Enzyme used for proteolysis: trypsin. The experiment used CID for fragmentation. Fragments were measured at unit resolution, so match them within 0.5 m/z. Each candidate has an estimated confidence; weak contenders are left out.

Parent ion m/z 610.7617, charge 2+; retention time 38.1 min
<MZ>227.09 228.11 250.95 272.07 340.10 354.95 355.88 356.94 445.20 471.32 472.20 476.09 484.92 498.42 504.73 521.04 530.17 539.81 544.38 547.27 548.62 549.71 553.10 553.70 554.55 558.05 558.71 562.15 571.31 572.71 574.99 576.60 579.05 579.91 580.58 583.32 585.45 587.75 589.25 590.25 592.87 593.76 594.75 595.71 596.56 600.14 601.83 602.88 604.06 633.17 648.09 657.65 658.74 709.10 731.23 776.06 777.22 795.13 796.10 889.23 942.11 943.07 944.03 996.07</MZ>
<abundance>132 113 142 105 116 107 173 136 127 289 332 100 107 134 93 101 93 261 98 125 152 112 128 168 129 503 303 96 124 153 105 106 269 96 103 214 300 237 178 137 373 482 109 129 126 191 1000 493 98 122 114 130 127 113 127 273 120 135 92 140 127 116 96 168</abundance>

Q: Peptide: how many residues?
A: Length: 10 residues.

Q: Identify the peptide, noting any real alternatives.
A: DYFM[Oxidation]TAEEAK (very strong, 99%)

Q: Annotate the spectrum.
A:
m/z 472.20: y8^2
m/z 476.09: y4
m/z 547.27: y5
m/z 601.83: precursor-H2O^2

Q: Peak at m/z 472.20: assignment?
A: m/z 472.20 represents y8^2, namely the last 8 residues (FMTAEEAK), charge 2+.